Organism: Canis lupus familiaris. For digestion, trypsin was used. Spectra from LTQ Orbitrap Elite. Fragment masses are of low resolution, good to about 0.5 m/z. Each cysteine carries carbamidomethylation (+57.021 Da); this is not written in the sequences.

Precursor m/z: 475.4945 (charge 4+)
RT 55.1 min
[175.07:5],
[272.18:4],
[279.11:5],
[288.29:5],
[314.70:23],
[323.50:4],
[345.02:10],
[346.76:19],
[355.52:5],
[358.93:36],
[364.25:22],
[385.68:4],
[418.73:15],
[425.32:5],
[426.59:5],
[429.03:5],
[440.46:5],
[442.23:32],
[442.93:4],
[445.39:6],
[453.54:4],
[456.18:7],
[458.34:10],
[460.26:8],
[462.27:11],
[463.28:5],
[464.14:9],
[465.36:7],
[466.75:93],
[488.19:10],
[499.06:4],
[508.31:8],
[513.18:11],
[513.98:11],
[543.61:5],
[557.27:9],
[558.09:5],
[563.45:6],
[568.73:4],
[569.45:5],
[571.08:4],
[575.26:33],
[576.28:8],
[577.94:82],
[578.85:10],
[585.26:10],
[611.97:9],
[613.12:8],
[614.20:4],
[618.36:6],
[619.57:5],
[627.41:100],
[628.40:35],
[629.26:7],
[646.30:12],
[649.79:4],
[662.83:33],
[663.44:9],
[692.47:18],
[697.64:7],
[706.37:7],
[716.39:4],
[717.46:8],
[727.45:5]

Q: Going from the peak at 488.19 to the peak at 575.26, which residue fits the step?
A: gap=87.07; residue=serine (S); residue mass=87.03

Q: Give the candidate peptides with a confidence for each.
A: KENSREPLAEVASESPR [98%]

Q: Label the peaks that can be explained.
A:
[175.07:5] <y1>,
[272.18:4] <y2>,
[279.11:5] <?>,
[288.29:5] <?>,
[314.70:23] <?>,
[323.50:4] <?>,
[345.02:10] <?>,
[346.76:19] <?>,
[355.52:5] <?>,
[358.93:36] <y3>,
[364.25:22] <?>,
[385.68:4] <?>,
[418.73:15] <b11^3>,
[425.32:5] <?>,
[426.59:5] <?>,
[429.03:5] <?>,
[440.46:5] <?>,
[442.23:32] <b12^3 or b4-17>,
[442.93:4] <?>,
[445.39:6] <?>,
[453.54:4] <?>,
[456.18:7] <?>,
[458.34:10] <?>,
[460.26:8] <?>,
[462.27:11] <?>,
[463.28:5] <?>,
[464.14:9] <?>,
[465.36:7] <?>,
[466.75:93] <?>,
[488.19:10] <y4>,
[499.06:4] <?>,
[508.31:8] <?>,
[513.18:11] <b9^2>,
[513.98:11] <?>,
[543.61:5] <?>,
[557.27:9] <y5-18>,
[558.09:5] <?>,
[563.45:6] <?>,
[568.73:4] <?>,
[569.45:5] <?>,
[571.08:4] <?>,
[575.26:33] <y5>,
[576.28:8] <y5 isotope>,
[577.94:82] <b10^2>,
[578.85:10] <?>,
[585.26:10] <?>,
[611.97:9] <?>,
[613.12:8] <?>,
[614.20:4] <?>,
[618.36:6] <?>,
[619.57:5] <?>,
[627.41:100] <b11^2>,
[628.40:35] <?>,
[629.26:7] <?>,
[646.30:12] <y6>,
[649.79:4] <?>,
[662.83:33] <b12^2>,
[663.44:9] <?>,
[692.47:18] <?>,
[697.64:7] <?>,
[706.37:7] <b13^2>,
[716.39:4] <?>,
[717.46:8] <?>,
[727.45:5] <?>

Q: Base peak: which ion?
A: m/z 627.41: b11^2, the first 11 residues (KENSREPLAEV), charge 2+.

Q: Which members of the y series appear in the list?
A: y1, y2, y3, y4, y5 and y6.

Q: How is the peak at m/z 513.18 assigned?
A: That's b9^2 at m/z 513.18, in other words the first 9 residues (KENSREPLA), charge 2+.